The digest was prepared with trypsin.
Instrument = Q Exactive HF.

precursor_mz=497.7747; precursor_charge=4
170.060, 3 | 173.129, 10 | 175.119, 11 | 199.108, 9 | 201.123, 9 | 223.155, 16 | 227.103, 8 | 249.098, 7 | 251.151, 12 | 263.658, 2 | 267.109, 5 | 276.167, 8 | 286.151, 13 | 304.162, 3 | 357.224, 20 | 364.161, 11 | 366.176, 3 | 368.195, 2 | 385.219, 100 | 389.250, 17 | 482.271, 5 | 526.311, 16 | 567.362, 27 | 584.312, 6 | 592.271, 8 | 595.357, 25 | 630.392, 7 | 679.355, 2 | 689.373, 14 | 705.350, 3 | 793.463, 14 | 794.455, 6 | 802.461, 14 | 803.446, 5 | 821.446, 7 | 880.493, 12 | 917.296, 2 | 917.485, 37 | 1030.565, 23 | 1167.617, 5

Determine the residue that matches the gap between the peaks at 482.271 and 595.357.
The match is leucine or isoleucine (L/I): gap 113.086, residue mass 113.084.

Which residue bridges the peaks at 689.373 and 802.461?
Measured gap 113.088 versus residue mass 113.084: a match to leucine or isoleucine (L/I).

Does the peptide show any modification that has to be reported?
No, nothing to report.

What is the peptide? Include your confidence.
REVPIPEHIDIYHLTR - high, 99%

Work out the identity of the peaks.
  175.119 y(1)
  199.108 int. PE-CO
  223.155 int. HI-CO
  227.103 int. PE
  249.098 int. EH-H2O
  251.151 int. HI
  263.658 y(4)++
  267.109 int. EH
  276.167 y(2)
  286.151 b(2)
  357.224 a(3)
  364.161 int. PEH
  366.176 int. HID
  368.195 b(3)-NH3
  385.219 b(3)
  389.250 y(3)
  482.271 b(4)
  526.311 y(4)
  567.362 a(5)
  584.312 y(9)++
  592.271 int. PEHID
  595.357 b(5)
  689.373 y(5)
  802.461 y(6)
  803.446 b(7)-H2O
  821.446 b(7)
  917.485 y(7)
  1030.565 y(8)
  1167.617 y(9)